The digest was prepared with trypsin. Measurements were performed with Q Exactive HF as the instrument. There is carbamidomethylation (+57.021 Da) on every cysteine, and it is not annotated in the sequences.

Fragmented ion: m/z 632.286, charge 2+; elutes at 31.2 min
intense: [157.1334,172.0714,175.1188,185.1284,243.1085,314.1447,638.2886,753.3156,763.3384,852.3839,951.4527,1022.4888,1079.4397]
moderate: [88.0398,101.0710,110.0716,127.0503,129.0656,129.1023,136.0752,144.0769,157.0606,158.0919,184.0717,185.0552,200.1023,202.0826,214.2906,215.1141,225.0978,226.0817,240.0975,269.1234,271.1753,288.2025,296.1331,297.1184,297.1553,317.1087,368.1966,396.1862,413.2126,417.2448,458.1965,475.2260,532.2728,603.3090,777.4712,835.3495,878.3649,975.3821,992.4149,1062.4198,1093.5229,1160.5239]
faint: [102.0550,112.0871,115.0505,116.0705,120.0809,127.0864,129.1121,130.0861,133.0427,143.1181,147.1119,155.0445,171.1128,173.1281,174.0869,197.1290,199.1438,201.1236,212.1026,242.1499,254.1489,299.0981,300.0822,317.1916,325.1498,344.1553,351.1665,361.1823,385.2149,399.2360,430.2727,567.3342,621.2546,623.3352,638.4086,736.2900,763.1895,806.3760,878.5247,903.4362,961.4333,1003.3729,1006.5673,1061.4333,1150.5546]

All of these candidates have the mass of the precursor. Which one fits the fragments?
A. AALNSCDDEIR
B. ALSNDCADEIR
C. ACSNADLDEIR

B, that is, ALSNDCADEIR.

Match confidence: 0.99
Peaks accounted for: {"D immonium": 88.0398, "E immonium": 102.0550, "R-NH3 immonium": 112.0871, "R immonium": 129.1121, "C(cam) immonium": 133.0427, "a2": 157.1334, "y1-NH3": 158.0919, "y1": 175.1188, "b2": 185.1284, "b3-H2O": 254.1489, "y2-NH3": 271.1753, "y2": 288.2025, "SND-H2O internal": 299.0981, "SND internal": 317.1087, "b4-H2O": 368.1966, "y3-H2O": 399.2360, "y3": 417.2448, "y4": 532.2728, "y5": 603.3090, "y6": 763.3384, "y7": 878.3649, "y8-NH3": 975.3821, "y8": 992.4149, "y9-H2O": 1061.4333, "y9-NH3": 1062.4198, "y9": 1079.4397}
Looks chimeric with: EQQTPLHIAAR [z=2] - y3 317.1916, y5 567.3342, y7 777.4712, y8 878.5247